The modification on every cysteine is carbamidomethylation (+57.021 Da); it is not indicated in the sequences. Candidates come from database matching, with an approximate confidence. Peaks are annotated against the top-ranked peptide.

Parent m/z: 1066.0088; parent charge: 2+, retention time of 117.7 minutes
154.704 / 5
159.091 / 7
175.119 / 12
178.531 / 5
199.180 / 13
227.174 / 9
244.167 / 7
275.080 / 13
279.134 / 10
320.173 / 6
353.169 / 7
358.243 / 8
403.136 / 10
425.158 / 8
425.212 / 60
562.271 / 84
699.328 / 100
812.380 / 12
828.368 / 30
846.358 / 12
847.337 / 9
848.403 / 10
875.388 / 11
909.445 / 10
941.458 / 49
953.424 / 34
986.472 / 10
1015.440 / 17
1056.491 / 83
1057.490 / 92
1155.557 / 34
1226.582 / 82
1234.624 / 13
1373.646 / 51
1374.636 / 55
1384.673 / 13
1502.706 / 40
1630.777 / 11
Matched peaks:
y1: 175.119
y3: 425.212
y4: 562.271
y5: 699.328
y6: 828.368
y7: 941.458
y8: 1056.491
y9: 1155.557
y10: 1226.582
y11: 1373.646
y12: 1502.706
y13: 1630.777
b2: 227.174
y2-H2O: 320.173
a2: 199.180
p-NH3 2+: 1057.490
int NC: 275.080
int NCQ: 403.136
Matches:
- LLNCQEFAVDLEHHSYR, 0.99
Modifications: only the fixed ones; Calculated monoisotopic mass: 2129.9953 Da; Matched intensity: 75%; Bonds covered: 13 of 16; From protein: Exosome complex component 10 (EXOSC10, Q01780); Location: 304-320; Order not fixed by the main ion series: N3-C4, S15-Y16

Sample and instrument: Taxon: Homo sapiens. Recorded for this sample: strain: LoVo. The proteins underwent trypsin digestion. The fragmentation method was HCD.